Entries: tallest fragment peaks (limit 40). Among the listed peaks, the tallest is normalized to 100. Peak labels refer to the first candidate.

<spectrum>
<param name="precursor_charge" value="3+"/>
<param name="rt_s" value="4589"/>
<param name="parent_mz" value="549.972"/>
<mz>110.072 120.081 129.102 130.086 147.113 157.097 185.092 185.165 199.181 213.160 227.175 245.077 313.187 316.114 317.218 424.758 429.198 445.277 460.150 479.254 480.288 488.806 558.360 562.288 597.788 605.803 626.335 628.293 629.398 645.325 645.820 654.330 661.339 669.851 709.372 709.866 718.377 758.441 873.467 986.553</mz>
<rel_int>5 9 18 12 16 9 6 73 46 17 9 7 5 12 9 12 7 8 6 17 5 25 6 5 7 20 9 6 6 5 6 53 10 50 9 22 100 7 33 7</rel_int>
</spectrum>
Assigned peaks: y1-H2O 129.10; y1-NH3 130.09; y1 147.11; internal PS-CO 157.10; internal PS 185.09; a2 185.17; b2 213.16; y3 317.22; internal PSC[Carbamidomethyl]D 460.15; y12³⁺ 479.25; y8²⁺ 488.81; y10²⁺ 626.34; y11-NH3²⁺ 661.34; y11²⁺ 669.85; y12-H2O²⁺ 709.37; y12-NH3²⁺ 709.87; y12²⁺ 718.38
Candidates:
- VLPSC[Carbamidomethyl]DLARRYGLK (prob. 99%)
Elemental formula: C72H122N22O20S | Bonds covered: 6 of 13 | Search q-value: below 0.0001 | Source protein: Dehydrogenase/reductase SDR family member 1 (Dhrs1, Q99L04) | Protein positions: 252-265 | Organism: Mus musculus | Neutral mass: 1646.894 Da

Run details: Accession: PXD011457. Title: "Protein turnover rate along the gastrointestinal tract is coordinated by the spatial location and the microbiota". Sampled organism(s): Mus musculus. The sample: fraction: SAX fraction pH 11. Enzymatic digestion was performed using trypsin. Fragmentation = HCD.